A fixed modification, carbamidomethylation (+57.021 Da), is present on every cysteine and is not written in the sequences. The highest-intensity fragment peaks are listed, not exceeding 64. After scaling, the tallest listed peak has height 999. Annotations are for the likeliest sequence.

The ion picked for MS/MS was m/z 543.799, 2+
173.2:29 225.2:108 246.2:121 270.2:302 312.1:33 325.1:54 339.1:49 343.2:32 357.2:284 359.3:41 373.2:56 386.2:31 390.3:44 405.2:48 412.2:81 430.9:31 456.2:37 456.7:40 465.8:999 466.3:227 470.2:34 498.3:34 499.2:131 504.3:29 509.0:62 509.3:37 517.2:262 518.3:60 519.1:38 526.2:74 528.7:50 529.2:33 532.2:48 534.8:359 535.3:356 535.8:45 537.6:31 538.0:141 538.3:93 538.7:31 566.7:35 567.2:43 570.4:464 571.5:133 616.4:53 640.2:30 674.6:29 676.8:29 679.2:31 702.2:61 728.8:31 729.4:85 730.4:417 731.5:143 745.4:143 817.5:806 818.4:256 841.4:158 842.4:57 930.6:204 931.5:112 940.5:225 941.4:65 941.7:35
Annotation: 246.2: y2, 359.3: y3, 570.4: y5, 730.4: y6, 817.5: y7, 930.6: y8, 465.8: y8++, 270.2: b3, 357.2: b4, 517.2: b5, 841.4: b8, 940.5: b9, 499.2: b5-H2O, 534.8: precursor-H2O++, 518.3: b5 M+1, 571.5: y5 M+1, 731.5: y6 M+1, 818.4: y7 M+1, 842.4: b8 M+1, 931.5: y8 M+1, 941.4: b9 M+1
What it could be:
  GVLSCPNLVK (prob. 99%)
Monoisotopic mass: 1085.5903 Da
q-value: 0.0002
Protein match: Uncharacterized protein (AB1Y20_005434, A0AB34J694)
Organism: Prymnesium parvum
Order not fixed by the main ion series: G1-V2, P6-N7

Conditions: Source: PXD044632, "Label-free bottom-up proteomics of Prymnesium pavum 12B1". Species: Prymnesium parvum. Sample conditions: strain: 12B1; material: lyophilized cell pellet; extract: tryptic peptides (urea/SDS lysate). The proteins had been digested by trypsin. These are CID spectra acquired on Orbitrap Fusion. Fragment m/z values are accurate only to about 0.5.